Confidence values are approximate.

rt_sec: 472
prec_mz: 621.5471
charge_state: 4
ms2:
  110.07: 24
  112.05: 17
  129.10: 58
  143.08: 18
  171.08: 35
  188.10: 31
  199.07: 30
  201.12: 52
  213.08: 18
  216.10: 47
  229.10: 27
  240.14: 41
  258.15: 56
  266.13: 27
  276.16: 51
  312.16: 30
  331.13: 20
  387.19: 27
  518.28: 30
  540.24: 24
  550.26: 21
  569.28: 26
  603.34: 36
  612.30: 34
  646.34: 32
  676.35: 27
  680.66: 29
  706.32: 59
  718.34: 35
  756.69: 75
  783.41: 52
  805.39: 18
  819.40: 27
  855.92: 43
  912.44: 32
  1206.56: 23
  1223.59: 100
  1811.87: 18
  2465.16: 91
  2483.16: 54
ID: NTDLNNTTEEKPDVEHQIEEK
Probability: 0.99
Close rivals: -
Chemical formula: C102H163N29O43
Precursor mass error: +5.4 ppm
Share of listed intensity explained: 72%
Bond coverage: 13 of 20
Precursor neutral mass: 2482.159 Da
Stretches of unproven order: N1-T2, P12-V14, I18-E19, E20-K21
Fragment ions:
y10 1223.59
y19 3+ 756.69
internal PDVEHQ 706.32
y1-H2O 129.10
y2-H2O 258.15
precursor 2483.16
y6 783.41
y2 276.16
b2 216.10
y14 2+ 855.92
y18 3+ 718.34
y10 2+ 612.30
y5 646.34
y7 912.44
a2 188.10
b2-NH3 199.07
y4 518.28
y17 3+ 680.66
internal NN 229.10
internal HQ 266.13
y11 2+ 676.35
y3-H2O 387.19
H immonium 110.07
b5-H2O 540.24
y10-NH3 1206.56
b3 331.13
y13 2+ 805.39
y15 1811.87

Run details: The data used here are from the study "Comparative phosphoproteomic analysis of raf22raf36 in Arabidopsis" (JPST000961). This one is from Arabidopsis thaliana. Proteins were digested with trypsin. Measurements were performed with TripleTOF 5600 as the instrument.